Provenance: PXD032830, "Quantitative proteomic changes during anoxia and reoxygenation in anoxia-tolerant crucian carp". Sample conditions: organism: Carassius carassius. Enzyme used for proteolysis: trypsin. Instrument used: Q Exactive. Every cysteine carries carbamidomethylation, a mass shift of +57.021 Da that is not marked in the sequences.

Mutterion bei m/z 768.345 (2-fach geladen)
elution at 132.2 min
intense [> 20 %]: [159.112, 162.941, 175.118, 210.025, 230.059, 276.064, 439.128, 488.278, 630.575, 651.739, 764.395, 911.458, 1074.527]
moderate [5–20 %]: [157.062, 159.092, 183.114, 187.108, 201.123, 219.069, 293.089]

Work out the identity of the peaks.
175.118 (y1); 488.278 (y4); 764.395 (y6); 911.458 (y7); 1074.527 (y8); 187.108 (b2); 159.112 (a2); 276.064 (int CD); 439.128 (int CDY)

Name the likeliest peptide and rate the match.
  SVCDYFFEALER (prob. 99%)

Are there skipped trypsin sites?
Zero missed sites.

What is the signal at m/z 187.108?
At m/z 187.108: b2, corresponding to the first 2 residues (SV), charge 1+.